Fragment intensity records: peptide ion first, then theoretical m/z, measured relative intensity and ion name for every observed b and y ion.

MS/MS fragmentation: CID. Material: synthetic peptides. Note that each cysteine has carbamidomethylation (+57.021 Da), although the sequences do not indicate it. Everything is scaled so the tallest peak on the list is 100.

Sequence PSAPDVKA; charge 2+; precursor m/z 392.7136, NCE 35
185.092	9	b2
216.626	1	y4²⁺
218.150	6	y2
256.129	15	b3
300.671	1	y6²⁺
317.218	100	y3
344.187	1	y7²⁺
348.190	28	b7²⁺
353.182	5	b4
432.245	2	y4
468.209	94	b5
529.298	19	y5
567.277	29	b6
600.335	19	y6
687.367	15	y7
695.372	4	b7

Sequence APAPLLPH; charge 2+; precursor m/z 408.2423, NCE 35
156.077	4	y1
169.097	39	b2
240.134	49	b3
253.130	20	y2
288.679	25	y5²⁺
324.197	57	y6²⁺
337.187	4	b4
366.214	5	y3
372.724	85	y7²⁺
450.271	3	b5
479.298	7	y4
563.355	9	b6
576.350	100	y5
647.388	46	y6
660.408	8	b7
744.440	1	y7

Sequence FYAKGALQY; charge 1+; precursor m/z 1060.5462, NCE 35
311.139	4	b2
382.176	8	b3
423.224	1	y3
510.271	11	b4
551.282	4	y5
567.293	9	b5
638.330	38	b6
679.377	45	y6
750.414	40	y7
751.414	100	b7
879.472	100	b8
913.478	2	y8

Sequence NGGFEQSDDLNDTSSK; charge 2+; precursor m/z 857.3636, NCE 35
321.177	10	y3
376.162	8	b4
422.225	14	y4
505.204	8	b5
537.251	17	y5
605.265	2	y11²⁺
633.263	12	b6
651.294	37	y6
669.786	3	y12²⁺
720.295	5	b7
743.321	6	y13²⁺
764.378	19	y7
771.831	6	y14²⁺
800.342	12	y15²⁺
835.322	13	b8
879.405	25	y8
950.349	9	b9
994.432	38	y9
1063.433	14	b10
1081.464	100	y10
1177.476	6	b11
1209.523	41	y11
1292.503	12	b12
1338.566	42	y12
1393.550	6	b13
1480.582	3	b14
1485.634	6	y13
1542.655	2	y14
1567.614	2	b15

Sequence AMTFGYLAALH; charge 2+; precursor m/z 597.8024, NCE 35
203.085	9	b2
269.161	9	y2
304.133	26	b3
340.198	57	y3
411.235	48	y4
446.240	9	y8²⁺
451.201	13	b4
496.764	100	y9²⁺
508.222	17	b5
524.319	78	y5
562.284	13	y10²⁺
671.286	22	b6
687.382	30	y6
744.404	91	y7
784.370	35	b7
855.407	43	b8
891.472	57	y8
926.444	13	b9
992.520	87	y9
1039.528	13	b10

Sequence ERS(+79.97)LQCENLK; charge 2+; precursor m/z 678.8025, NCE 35
260.197	21	y2
286.151	12	b2
332.160	6	y5²⁺
374.240	61	y3
396.189	2	y6²⁺
452.731	13	y7²⁺
453.149	12	b3
492.186	15	b7²⁺
503.282	29	y4
536.231	2	y8²⁺
549.208	20	b8²⁺
566.233	25	b4
605.750	16	b9²⁺
614.281	100	y9²⁺
663.313	80	y5
694.292	9	b5
791.372	38	y6
854.323	11	b6
904.456	40	y7
983.365	20	b7
1071.454	28	y8
1097.408	3	b8
1210.492	27	b9

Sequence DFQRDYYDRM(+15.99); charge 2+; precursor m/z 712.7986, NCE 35
322.154	17	y2
547.262	9	b4
581.751	9	y8²⁺
630.276	30	b9²⁺
655.285	100	y9²⁺
662.289	26	b5
763.308	17	y5
988.416	9	b7
1103.443	35	b8

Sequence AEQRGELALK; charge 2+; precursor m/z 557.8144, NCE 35
260.197	11	y2
331.234	6	y3
392.701	3	b7²⁺
428.220	5	b8²⁺
444.318	16	y4
457.775	100	y8²⁺
485.247	5	b4
522.296	2	y9²⁺
542.268	2	b5
630.382	4	y6
671.311	19	b6
784.395	12	b7
786.483	1	y7
855.432	45	b8
968.516	44	b9

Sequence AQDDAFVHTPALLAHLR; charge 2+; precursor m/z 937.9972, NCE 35
288.203	1	y2
425.262	3	y3
430.157	2	b4
496.299	7	y4
501.194	2	b5
541.749	2	b10²⁺
564.835	3	y10²⁺
609.383	8	y5
614.370	2	y11²⁺
648.262	5	b6
687.904	3	y12²⁺
722.467	4	y6
723.422	23	y13²⁺
747.331	5	b7
780.936	22	y14²⁺
793.504	3	y7
794.399	2	b15²⁺
838.449	13	y15²⁺
850.941	2	b16²⁺
884.390	37	b8
890.557	100	y8
902.479	3	y16²⁺
985.437	40	b9
991.605	53	y9
1128.664	84	y10
1153.527	2	b11
1227.732	29	y11
1266.611	5	b12
1374.800	8	y12
1379.695	5	b13
1445.838	1	y13
1450.733	4	b14
1587.791	2	b15
1700.875	3	b16

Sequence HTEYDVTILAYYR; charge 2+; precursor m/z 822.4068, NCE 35
239.114	12	b2
368.156	6	b3
373.161	6	b6²⁺
501.246	19	y3
531.220	19	b4
572.283	31	y4
646.247	31	b5
685.367	50	y5
735.351	12	b12²⁺
745.315	25	b6
798.451	25	y6
899.499	62	y7
959.447	19	b8
998.567	56	y8
1072.531	12	b9
1113.594	38	y9
1143.568	19	b10
1276.657	62	y10
1306.631	12	b11
1405.700	100	y11
1469.695	6	b12
1506.747	31	y12